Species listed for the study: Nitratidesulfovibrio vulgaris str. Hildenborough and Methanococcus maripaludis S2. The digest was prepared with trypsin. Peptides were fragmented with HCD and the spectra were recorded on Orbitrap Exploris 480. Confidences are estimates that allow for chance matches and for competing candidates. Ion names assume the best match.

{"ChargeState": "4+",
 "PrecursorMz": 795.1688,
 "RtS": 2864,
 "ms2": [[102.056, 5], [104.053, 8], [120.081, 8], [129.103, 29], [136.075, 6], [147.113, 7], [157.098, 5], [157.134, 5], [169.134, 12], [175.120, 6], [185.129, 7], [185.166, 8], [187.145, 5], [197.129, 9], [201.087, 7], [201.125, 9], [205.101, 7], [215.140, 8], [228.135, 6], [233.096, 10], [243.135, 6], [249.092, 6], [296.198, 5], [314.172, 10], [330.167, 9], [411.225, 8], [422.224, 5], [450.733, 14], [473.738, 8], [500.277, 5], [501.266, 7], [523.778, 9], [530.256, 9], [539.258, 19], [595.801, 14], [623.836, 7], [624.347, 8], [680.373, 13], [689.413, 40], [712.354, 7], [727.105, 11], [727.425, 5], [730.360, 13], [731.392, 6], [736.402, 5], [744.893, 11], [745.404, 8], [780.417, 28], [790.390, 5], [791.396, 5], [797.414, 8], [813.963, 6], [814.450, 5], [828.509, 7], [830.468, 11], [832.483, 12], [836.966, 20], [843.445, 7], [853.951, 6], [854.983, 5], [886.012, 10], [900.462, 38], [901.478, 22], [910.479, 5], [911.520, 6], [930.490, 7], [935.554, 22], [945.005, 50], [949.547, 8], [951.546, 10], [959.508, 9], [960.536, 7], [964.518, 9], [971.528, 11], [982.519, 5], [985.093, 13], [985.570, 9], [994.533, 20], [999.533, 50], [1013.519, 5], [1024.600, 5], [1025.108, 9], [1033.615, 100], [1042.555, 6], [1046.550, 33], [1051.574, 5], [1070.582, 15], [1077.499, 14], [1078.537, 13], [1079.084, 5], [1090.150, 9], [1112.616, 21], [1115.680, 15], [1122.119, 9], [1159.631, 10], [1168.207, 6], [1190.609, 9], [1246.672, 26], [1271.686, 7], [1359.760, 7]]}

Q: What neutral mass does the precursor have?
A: The expression (m/z − 1.00728) × 4 evaluates to 3176.646 Da.

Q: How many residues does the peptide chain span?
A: The peptide is 29 residues long.

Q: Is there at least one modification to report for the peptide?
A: Yes. Modification entry: oxidation on M2.

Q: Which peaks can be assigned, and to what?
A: 102.056 [immonium E], 104.053 [immonium M], 175.120 [y1], 249.092 [b2], 314.172 [ELA internal], 330.167 [SEL internal], 473.738 [b9^2], 523.778 [y9^2], 530.256 [b10-H2O^2], 539.258 [b10^2], 595.801 [b11^2], 623.836 [y11^2], 680.373 [y12^2], 744.893 [y13^2], 780.417 [y14^2], 790.390 [b7], 830.468 [y7], 836.966 [y15^2], 901.478 [y16^2], 945.005 [y17^2], 959.508 [y8], 994.533 [y18^2], 1042.555 [y19-NH3^2], 1046.550 [y9], 1077.499 [b10], 1159.631 [y10], 1190.609 [b11], 1246.672 [y11], 1359.760 [y12]

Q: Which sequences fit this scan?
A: TM(+15.99)VQKGEVGMLVSELAEISISEGEEVKLR
Confidence in the match: 85%
Close rivals: TMVQKGEVGM(+15.99)LVSELAEISISEGEEVKLR (prob. 10%)
Too few site-determining ions to place the modification firmly.
Probable second peptide in the scan: KMNELNIGVLPVVDGEKLIGLITEKDIVK/4 at m/z 795.21, with 147.113 [y1], 730.360 [b6], 832.483 [y7], 843.445 [b7], 900.462 [b8], 999.533 [b9], 1112.616 [b10]